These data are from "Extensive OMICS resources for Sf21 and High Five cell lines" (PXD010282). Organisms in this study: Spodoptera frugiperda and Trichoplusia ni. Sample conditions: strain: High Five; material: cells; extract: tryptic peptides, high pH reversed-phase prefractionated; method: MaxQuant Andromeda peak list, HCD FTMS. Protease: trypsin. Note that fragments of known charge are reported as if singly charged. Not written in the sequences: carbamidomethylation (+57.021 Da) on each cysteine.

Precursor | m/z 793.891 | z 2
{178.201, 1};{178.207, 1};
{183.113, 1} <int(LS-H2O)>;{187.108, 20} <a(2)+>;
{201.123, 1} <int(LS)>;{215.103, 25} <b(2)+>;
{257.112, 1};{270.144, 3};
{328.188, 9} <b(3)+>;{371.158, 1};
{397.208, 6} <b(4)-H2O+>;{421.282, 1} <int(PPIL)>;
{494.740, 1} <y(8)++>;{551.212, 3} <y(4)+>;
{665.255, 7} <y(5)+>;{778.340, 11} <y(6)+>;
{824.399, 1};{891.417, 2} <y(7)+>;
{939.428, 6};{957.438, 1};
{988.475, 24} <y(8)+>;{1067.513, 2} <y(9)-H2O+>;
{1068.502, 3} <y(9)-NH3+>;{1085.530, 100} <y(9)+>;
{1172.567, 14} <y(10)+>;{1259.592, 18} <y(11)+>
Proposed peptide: DVLSSPPILNCEDK, probability 0.99
PTMs: only the fixed ones; Formula: C67H111N17O25S; Bond coverage: 9 of 13; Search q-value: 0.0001; Observed mass: 1585.767 Da; Order not fixed by the main ion series: D1-V2, C11-K14